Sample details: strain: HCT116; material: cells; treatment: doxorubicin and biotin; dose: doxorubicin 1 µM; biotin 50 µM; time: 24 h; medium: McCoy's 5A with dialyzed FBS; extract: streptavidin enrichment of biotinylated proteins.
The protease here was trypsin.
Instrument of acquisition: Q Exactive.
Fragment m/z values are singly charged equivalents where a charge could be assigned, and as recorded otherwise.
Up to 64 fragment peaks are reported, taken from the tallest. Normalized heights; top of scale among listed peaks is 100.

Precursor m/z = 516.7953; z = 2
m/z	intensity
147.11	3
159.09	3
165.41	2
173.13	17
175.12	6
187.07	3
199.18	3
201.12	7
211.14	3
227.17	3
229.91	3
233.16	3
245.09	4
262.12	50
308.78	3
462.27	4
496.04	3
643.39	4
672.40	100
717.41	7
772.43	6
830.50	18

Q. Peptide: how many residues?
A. Number of residues: 9.

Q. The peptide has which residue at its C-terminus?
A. R, that is, arginine.

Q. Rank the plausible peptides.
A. FNVPLSISR [probable]

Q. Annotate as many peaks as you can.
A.
| m/z | ion |
|---|---|
| 173.13 | LS-CO internal |
| 175.12 | y1 |
| 201.12 | LS internal |
| 211.14 | PL internal |
| 245.09 | b2-NH3 |
| 262.12 | b2 |
| 462.27 | y4 |
| 672.40 | y6 |

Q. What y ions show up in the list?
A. y1, y4 and y6.

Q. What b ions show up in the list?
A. b2.